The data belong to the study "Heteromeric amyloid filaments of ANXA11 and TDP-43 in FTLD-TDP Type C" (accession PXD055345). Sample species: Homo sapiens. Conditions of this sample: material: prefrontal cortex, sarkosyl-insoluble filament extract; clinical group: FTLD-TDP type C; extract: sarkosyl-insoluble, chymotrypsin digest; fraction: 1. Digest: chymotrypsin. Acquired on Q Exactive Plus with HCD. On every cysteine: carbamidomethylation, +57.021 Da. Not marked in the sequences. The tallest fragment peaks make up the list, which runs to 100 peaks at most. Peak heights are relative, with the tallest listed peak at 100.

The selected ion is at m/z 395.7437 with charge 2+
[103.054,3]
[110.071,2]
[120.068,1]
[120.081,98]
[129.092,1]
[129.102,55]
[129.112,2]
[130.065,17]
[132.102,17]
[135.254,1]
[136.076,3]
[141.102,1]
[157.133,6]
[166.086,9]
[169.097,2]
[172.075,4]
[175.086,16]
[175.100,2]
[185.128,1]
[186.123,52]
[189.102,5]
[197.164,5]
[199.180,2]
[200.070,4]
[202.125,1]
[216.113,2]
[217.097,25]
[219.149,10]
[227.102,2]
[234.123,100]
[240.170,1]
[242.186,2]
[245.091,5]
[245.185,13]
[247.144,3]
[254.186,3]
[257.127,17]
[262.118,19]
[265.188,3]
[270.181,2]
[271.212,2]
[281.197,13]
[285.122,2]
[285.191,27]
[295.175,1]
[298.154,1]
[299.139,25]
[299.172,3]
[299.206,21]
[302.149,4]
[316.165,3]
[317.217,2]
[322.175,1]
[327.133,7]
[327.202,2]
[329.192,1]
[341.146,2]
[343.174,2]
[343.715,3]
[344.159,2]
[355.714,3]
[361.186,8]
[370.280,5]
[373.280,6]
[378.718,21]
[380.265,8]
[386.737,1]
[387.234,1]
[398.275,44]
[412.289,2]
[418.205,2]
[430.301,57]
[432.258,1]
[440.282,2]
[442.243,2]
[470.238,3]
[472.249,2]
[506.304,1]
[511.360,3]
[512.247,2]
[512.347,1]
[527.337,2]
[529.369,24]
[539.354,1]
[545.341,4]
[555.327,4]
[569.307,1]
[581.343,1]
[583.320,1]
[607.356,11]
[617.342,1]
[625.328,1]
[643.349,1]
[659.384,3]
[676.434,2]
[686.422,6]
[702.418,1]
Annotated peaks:
132.102: y1
245.185: y2
373.280: y3
430.301: y4
529.369: y5
265.188: y5(2+)
676.434: y6
262.118: b2
361.186: b3
418.205: b4
659.384: b6
412.289: y4-H2O
512.347: y5-NH3
245.091: b2-NH3
343.174: b3-H2O
344.159: b3-NH3
234.123: a2
386.737: prec-H2O(2+)
387.234: prec-NH3(2+)
186.123: internal GK
219.149: internal FV-CO
242.186: internal KI
247.144: internal FV
285.191: internal VGK
299.206: internal GKI
398.275: internal VGKI
432.258: internal FVGK
120.081: immonium F
Best hit: NFVGKIL (prob. 0.70); NFVGKLL (prob. 0.30)
The sequence fits with Ile and with Leu.